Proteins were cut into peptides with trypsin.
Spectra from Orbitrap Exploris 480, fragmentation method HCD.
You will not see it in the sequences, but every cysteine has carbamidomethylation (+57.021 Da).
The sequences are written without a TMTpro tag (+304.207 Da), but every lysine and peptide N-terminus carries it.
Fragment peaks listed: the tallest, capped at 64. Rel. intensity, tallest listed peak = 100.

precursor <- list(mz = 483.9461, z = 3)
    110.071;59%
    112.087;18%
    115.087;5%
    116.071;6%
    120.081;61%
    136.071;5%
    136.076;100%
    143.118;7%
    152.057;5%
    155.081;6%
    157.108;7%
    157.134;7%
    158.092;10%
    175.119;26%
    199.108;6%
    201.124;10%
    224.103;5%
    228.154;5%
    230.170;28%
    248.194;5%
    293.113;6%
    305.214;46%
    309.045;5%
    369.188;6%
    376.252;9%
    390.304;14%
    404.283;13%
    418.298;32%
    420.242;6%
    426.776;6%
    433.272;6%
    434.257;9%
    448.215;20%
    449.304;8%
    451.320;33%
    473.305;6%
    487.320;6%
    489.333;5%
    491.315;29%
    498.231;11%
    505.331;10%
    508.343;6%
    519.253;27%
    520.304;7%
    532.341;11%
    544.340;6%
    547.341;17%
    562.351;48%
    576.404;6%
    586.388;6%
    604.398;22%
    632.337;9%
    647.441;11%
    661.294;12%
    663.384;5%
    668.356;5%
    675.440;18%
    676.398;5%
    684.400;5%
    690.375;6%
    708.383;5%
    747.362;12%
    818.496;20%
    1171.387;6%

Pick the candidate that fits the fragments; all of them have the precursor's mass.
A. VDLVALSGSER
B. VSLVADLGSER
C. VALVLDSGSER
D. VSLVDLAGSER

Answer: D
Tally of matched b and y ions: 3 for A, 6 for B, 3 for C and 9 for D.

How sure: confident, 99%
What each peak is: R-17 immonium at 112.087, y1-18 at 157.108, y1-17 at 158.092, y1 at 175.119, cleaved tag at 305.214, b1 at 404.283, y4 at 448.215, b2-18 at 473.305, b2 at 491.315, y5 at 519.253, a3 at 576.404, b3-18 at 586.388, b3 at 604.398, y6 at 632.337, y7 at 747.362, b5 at 818.496